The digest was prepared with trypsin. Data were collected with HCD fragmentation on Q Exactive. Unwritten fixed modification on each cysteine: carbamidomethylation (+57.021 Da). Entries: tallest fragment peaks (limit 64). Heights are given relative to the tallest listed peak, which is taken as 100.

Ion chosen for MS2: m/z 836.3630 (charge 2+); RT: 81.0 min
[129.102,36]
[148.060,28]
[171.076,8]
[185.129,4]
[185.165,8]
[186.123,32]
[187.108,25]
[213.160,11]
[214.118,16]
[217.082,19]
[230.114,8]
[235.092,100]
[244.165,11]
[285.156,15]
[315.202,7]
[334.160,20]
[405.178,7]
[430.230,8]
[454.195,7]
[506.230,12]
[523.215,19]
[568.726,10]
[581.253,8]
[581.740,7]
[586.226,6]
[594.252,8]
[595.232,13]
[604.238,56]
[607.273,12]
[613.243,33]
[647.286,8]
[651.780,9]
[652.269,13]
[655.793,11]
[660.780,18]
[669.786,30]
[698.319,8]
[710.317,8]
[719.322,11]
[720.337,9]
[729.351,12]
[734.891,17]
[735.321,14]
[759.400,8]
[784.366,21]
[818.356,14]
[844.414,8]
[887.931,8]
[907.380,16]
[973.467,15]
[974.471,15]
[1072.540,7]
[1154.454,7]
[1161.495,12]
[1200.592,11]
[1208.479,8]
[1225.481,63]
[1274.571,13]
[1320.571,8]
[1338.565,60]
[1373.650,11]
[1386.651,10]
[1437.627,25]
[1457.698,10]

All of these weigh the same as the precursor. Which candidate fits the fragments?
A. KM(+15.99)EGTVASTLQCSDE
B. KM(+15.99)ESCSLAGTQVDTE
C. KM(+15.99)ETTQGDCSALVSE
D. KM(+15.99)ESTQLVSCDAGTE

C; KM(+15.99)ETTQGDCSALVSE.

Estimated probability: 0.99
Peak annotations: y1 (148.060), int AL (185.129), int LV-CO (185.165), int VS (187.108), int LV (213.160), y2-H2O (217.082), int TQ (230.114), y2 (235.092), y3 (334.160), b3 (405.178), b8 2+ (454.195), b4 (506.230), b10-H2O 2+ (568.726), b11-H2O 2+ (604.238), b5 (607.273), b11 2+ (613.243), b12-H2O 2+ (660.780), b12 2+ (669.786), b13-H2O 2+ (710.317), b13 2+ (719.322), b8 (907.380), b10 (1154.454), b11 (1225.481), b12-CH4SO (1274.571), b12 (1338.565), b13 (1437.627)